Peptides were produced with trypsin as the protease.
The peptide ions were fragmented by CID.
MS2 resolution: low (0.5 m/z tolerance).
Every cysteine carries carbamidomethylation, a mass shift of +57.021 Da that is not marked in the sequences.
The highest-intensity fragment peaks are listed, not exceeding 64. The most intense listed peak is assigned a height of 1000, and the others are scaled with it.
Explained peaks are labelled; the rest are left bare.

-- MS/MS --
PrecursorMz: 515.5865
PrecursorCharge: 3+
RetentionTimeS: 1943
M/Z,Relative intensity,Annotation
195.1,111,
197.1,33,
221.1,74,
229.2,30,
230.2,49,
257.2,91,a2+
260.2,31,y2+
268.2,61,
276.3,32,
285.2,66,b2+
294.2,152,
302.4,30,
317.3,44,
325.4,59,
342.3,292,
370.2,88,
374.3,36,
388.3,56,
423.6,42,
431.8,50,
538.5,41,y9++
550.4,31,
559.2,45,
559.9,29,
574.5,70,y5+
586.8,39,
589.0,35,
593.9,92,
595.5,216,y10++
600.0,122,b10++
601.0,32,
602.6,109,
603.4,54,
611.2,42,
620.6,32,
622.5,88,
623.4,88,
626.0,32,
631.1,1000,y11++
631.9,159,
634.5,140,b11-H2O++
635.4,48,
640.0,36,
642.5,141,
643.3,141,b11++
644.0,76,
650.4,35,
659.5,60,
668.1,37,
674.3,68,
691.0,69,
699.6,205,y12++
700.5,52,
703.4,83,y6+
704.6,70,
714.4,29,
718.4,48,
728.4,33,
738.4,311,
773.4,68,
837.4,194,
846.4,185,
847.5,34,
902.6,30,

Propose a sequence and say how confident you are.
  M(+15.99)HANSREEINSLK (0.99)

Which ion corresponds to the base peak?
mz=631.1; ion=y11++; description=the last 11 residues (ANSREEINSLK), charge 2+

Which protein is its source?
Elongation factor G 1 (fusA1, Q6MJ13, Bdellovibrio bacteriovorus), residues 364 to 376.

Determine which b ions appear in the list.
b2, b10 and b11.